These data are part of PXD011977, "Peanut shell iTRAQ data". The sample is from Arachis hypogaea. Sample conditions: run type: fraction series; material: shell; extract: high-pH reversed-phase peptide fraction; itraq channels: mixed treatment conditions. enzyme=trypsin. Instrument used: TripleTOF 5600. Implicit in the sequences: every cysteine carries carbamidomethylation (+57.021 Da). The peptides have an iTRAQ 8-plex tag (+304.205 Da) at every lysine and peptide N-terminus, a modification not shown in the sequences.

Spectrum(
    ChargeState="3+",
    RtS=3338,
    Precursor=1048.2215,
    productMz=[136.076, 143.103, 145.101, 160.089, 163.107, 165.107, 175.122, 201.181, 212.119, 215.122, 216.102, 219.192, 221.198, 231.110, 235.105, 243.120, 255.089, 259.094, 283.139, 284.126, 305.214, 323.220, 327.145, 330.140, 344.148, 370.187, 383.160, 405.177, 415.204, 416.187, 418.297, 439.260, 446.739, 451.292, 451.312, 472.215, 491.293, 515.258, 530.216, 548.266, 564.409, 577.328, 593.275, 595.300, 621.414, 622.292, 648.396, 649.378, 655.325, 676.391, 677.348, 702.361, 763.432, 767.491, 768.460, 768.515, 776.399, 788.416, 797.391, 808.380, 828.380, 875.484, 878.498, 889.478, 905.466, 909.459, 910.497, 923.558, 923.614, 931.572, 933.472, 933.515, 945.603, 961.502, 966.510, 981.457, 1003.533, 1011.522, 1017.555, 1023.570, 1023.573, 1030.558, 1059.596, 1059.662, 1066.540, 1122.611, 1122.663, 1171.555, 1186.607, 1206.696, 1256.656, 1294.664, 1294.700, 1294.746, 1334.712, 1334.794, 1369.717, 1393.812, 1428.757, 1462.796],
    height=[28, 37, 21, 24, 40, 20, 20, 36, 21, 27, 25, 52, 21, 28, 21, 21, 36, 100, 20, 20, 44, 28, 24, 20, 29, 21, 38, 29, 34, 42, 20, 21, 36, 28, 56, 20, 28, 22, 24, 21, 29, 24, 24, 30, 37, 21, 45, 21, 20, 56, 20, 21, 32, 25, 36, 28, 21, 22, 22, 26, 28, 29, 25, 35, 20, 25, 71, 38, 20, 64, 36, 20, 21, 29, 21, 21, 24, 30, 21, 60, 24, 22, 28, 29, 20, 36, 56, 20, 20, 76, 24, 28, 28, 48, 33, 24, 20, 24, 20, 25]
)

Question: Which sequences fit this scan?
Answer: SQGVSFLVGDVEASQGAFQYFGLK - 99%

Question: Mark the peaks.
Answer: immonium Y (136.076), tag ion (305.214), int. DVE (344.148), y1 (451.312), y2 (564.409), b3 (577.328), y3 (621.414), a4 (648.396), b4 (676.391), b5 (763.432), y4 (768.515), y13++ (875.484), b6 (910.497), y5 (931.572), b7 (1023.573), y6 (1059.596), b8 (1122.663), y7 (1206.696), b10 (1294.700), y9 (1334.712), b11 (1393.812), y10 (1462.796)

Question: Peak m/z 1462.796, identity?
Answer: m/z 1462.796 is due to y10, that is, the last 10 residues (QGAFQYFGLK), charge 1+.

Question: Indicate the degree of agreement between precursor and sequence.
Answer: m/z (calc) = 1048.2272; error = -5.4 ppm.